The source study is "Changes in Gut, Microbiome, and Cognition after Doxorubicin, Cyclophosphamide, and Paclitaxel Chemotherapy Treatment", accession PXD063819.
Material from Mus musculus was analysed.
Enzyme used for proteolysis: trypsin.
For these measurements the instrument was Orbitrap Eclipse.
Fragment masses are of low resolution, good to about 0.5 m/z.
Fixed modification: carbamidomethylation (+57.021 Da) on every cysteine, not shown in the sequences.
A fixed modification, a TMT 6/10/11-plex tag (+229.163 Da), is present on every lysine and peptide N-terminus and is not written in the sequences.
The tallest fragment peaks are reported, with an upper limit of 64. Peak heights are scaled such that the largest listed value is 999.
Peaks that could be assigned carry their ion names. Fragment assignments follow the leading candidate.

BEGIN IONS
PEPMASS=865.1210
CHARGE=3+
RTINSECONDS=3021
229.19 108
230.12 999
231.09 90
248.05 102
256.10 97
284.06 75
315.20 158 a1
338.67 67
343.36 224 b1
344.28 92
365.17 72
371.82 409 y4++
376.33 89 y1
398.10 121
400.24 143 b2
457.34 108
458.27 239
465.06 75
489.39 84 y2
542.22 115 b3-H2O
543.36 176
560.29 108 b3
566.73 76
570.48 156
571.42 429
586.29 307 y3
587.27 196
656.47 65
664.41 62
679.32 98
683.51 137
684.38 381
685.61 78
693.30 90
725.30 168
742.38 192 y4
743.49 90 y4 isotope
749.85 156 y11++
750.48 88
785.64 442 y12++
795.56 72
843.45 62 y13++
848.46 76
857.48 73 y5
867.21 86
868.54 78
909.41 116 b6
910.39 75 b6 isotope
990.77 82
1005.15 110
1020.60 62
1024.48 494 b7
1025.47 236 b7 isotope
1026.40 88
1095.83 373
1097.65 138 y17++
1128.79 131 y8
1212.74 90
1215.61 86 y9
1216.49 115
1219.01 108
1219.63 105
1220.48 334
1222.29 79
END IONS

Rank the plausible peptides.
LGCFSDDAPWSGTLDRPLK, 99%

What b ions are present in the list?
b1, b2, b3, b6 and b7.

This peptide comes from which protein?
Pancreatic triacylglycerol lipase (Pnlip, Q6P8U6), residues 24 to 42; number of other genes with the same peptide: 1.

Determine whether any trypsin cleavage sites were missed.
Zero missed sites.